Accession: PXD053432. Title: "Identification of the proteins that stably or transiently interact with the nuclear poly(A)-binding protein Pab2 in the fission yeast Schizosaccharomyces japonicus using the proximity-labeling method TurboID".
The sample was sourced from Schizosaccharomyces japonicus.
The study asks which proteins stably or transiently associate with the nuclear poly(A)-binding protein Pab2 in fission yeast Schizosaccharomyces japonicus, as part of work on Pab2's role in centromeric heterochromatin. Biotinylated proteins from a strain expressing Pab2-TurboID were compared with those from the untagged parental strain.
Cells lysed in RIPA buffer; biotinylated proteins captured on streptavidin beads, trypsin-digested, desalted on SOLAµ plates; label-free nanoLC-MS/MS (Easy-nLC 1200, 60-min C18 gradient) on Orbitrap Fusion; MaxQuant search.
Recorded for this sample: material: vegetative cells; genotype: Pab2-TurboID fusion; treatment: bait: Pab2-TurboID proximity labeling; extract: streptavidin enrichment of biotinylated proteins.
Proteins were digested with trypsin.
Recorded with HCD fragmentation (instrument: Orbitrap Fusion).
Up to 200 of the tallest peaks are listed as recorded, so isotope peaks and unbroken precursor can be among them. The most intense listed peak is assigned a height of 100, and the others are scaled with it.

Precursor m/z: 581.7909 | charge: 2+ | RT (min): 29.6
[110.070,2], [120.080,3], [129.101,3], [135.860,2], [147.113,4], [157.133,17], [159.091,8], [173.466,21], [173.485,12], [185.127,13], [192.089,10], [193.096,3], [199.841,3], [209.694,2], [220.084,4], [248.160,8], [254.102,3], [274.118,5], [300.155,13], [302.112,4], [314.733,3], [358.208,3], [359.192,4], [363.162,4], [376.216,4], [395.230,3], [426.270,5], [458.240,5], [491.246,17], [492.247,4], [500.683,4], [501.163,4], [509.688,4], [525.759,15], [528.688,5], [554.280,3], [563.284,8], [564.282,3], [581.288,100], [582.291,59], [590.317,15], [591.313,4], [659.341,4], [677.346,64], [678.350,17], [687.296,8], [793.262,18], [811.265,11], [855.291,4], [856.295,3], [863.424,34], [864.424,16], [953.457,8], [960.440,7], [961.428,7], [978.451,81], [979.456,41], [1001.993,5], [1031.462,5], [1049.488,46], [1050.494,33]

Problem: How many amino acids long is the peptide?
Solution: Residues: 10.

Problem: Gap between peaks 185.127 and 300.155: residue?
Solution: Observed difference: 115.028. Matching residue: aspartate (D). Residue mass: 115.027.

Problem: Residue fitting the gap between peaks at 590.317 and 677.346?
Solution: gap=87.029; residue=serine (S); residue mass=87.032

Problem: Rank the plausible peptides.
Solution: IADWSVDQTK
Confidence: 0.99
Competing matches: none

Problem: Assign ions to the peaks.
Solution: {"147.113": "y1", "248.160": "y2", "376.216": "y3", "491.246": "y4", "590.317": "y5", "677.346": "y6", "863.424": "y7", "978.451": "y8", "1049.488": "y9", "185.127": "b2", "300.155": "b3", "129.101": "y1-H2O", "358.208": "y3-H2O", "359.192": "y3-NH3", "659.341": "y6-H2O", "960.440": "y8-H2O", "961.428": "y8-NH3", "157.133": "a2", "274.118": "int(WS)", "302.112": "int(DW)", "159.091": "imm W", "492.247": "y4 isotope", "678.350": "y6 isotope", "864.424": "y7 isotope", "979.456": "y8 isotope", "1050.494": "y9 isotope"}

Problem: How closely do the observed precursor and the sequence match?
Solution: m/z calculated: 581.7906. Resulting error: +0.6 ppm.

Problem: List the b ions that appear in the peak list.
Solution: b2 and b3.